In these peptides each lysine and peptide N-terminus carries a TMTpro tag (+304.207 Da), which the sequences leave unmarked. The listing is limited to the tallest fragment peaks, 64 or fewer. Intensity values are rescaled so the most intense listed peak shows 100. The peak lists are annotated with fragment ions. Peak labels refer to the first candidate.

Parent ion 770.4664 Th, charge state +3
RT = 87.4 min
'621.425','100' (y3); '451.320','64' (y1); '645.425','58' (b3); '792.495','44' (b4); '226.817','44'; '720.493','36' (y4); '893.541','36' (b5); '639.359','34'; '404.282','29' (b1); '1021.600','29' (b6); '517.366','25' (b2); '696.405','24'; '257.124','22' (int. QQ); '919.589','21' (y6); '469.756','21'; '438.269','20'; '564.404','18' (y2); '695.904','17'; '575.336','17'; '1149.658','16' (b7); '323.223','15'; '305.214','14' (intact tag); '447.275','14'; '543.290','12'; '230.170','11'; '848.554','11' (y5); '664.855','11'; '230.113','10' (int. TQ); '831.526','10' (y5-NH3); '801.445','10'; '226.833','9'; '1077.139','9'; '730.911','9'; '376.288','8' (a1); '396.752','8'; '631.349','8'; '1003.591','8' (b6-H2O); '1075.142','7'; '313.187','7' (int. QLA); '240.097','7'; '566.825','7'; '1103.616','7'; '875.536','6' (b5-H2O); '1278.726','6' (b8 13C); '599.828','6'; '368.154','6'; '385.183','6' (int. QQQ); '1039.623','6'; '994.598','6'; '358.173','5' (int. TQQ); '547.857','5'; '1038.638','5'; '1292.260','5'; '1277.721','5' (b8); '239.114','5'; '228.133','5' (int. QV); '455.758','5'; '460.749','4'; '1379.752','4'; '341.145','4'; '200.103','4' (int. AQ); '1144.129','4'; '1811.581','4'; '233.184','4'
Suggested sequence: VLQFTQQQLAQVGIK, 0.99
Modifications: only the fixed ones | Elemental formula: C93[13C]14H179N23[15N]4O28 | Calculated mass: 2308.3764 Da | Mass error: +0.4 ppm | Backbone bonds with an ion: 14 of 14 | Measured neutral mass: 2308.377 Da | Order not shown by the fragments: none

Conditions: The protein sample was treated with trypsin for digestion. The instrument was Orbitrap Fusion Lumos.